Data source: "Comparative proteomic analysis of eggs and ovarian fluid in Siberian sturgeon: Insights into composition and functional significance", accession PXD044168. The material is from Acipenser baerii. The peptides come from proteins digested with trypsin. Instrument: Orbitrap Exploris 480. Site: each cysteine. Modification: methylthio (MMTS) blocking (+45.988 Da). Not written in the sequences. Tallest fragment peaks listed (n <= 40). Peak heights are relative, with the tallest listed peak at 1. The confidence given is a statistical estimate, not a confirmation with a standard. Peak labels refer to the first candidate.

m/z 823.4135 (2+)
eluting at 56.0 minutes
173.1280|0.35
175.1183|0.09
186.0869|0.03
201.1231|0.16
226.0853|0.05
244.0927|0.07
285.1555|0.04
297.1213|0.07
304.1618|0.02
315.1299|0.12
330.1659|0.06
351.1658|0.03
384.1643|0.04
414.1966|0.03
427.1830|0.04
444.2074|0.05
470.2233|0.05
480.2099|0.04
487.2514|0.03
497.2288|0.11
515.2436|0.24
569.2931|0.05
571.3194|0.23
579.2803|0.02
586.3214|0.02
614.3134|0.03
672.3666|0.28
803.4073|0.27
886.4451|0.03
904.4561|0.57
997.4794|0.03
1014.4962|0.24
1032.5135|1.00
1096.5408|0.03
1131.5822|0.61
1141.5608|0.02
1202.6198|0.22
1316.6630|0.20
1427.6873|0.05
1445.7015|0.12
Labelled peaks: a2+ 173.1280, y1+ 175.1183, NA internal 186.0869, b2+ 201.1231, EN internal 244.0927, NAV internal 285.1555, ENA-H2O internal 297.1213, y2+ 304.1618, ENA internal 315.1299, b3+ 330.1659, ENAV internal 414.1966, b4-NH3+ 427.1830, b4+ 444.2074, a5+ 487.2514, b5+ 515.2436, y5+ 571.3194, a6+ 586.3214, b6+ 614.3134, y6+ 672.3666, y7+ 803.4073, y8-H2O+ 886.4451, y8+ 904.4561, y9-H2O+ 1014.4962, y9+ 1032.5135, y10+ 1131.5822, y11+ 1202.6198, y12+ 1316.6630, y13-H2O+ 1427.6873, y13+ 1445.7015
Hits:
  SIENAVQTMTGPLER (99%)
Error: -1.0 ppm
Matched intensity: 92%
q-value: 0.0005
Observed mass: 1644.812 Da